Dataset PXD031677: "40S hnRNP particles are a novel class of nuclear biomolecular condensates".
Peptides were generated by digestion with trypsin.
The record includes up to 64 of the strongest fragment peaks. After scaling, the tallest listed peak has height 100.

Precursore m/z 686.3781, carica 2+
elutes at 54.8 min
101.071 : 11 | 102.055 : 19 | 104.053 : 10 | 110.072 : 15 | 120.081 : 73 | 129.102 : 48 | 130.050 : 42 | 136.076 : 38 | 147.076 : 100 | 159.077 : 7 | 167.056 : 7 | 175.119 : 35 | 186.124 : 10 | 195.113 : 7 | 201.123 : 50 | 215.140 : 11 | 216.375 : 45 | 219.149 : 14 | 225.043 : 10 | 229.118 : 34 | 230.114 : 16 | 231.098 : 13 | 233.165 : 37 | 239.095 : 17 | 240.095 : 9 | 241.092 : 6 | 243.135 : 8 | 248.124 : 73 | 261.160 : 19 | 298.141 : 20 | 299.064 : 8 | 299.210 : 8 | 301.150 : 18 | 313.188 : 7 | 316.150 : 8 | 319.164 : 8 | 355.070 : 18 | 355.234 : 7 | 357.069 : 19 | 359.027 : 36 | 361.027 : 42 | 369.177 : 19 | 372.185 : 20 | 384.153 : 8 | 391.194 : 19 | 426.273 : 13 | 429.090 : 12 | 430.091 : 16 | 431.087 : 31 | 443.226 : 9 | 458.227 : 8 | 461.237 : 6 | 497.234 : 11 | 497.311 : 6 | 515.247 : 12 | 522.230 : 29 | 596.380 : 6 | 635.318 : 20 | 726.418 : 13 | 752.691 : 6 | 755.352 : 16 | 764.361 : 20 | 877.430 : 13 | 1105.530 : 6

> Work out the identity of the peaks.
immonium Q at 101.071, y1-NH3 at 130.050, y1 at 147.076, a2 at 201.123, b2 at 229.118, y2-H2O at 230.114, y2-NH3 at 231.098, y2 at 248.124, b3-H2O at 298.141, y3-H2O at 301.150, int. AAGI at 313.188, b3 at 316.150, y3 at 319.164, int. GLLA at 355.234, b4-H2O at 369.177, y4-H2O at 372.185, y5-H2O at 443.226, b5 at 458.227, y5 at 461.237, b6-H2O at 497.234, b6 at 515.247, y8-H2O at 726.418

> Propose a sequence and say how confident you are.
DLSAAGIGLLAAATQ - 99%

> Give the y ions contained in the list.
y1, y2, y3 and y5.

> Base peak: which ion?
Assignment for m/z 147.076: y1, i.e. the last residue (Q), charge 1+.

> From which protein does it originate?
Matrin-3 (MATR3, P43243), residues 20 to 34.